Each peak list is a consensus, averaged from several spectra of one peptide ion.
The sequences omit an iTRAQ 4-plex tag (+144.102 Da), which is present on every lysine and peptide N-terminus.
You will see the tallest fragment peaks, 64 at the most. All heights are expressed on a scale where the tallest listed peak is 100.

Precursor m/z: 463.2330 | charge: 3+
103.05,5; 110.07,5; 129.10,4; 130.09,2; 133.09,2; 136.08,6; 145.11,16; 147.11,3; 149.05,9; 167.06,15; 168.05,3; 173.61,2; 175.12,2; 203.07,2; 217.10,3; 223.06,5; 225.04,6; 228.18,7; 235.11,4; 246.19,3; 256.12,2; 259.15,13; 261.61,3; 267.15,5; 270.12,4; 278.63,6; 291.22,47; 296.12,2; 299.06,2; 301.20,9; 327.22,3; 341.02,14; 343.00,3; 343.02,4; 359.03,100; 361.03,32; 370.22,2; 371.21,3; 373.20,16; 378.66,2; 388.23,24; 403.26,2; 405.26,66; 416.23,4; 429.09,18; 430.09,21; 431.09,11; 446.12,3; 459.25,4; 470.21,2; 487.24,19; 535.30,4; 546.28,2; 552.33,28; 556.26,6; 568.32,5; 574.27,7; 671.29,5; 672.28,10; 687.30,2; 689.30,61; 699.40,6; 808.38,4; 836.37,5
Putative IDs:
1) NNNSDFFNK (near certain, 99%)
Mods: only the fixed ones | Chemical formula: C55[13C]6H90N16[15N]2O19 | Theoretical neutral mass: 1386.6772 Da | Share of listed intensity explained: 50% | Backbone bonds with an ion: 8 of 8 | Order taken from the database: none
Peak labels: 145.11: intact tag | 203.07: internal-SD | 259.15: b1 | 291.22: y1 | 373.20: b2 | 388.23: y2-NH3 | 405.26: y2 | 459.25: a3 | 470.21: b3-NH3 | 487.24: b3 | 535.30: y3-NH3 | 546.28: a4 | 552.33: y3 | 556.26: b4-H2O | 574.27: b4 | 671.29: b5-H2O | 672.28: b5-NH3 | 689.30: b5 | 699.40: y4 | 808.38: a6 | 836.37: b6

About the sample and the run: The sample was sourced from Plasmodium falciparum. Fragmentation type: HCD.